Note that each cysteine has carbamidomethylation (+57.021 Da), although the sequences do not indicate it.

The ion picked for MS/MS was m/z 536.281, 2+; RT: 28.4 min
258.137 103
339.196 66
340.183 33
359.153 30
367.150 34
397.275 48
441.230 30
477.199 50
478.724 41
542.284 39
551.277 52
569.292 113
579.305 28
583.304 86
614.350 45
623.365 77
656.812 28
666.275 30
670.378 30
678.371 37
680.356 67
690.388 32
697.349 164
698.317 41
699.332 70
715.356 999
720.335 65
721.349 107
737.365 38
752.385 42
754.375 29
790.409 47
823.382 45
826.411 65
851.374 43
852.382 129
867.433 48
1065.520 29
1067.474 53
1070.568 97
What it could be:
- AVSVPELTQQ, probability 45%
Observed mass: 1070.547 Da
Annotation: 339.196 = b4-H2O | 359.153 = y3-NH3 | 569.292 = int. PELTQ | 583.304 = b6 | 678.371 = b7-H2O | 697.349 = y6-H2O | 715.356 = y6

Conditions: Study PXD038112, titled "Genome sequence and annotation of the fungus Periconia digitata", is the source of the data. Sample species: Periconia digitata. Recorded for this sample: strain: Y3 (CNCM I-4278); material: mycelium. Digestion protease: trypsin. Instrument used: timsTOF Pro.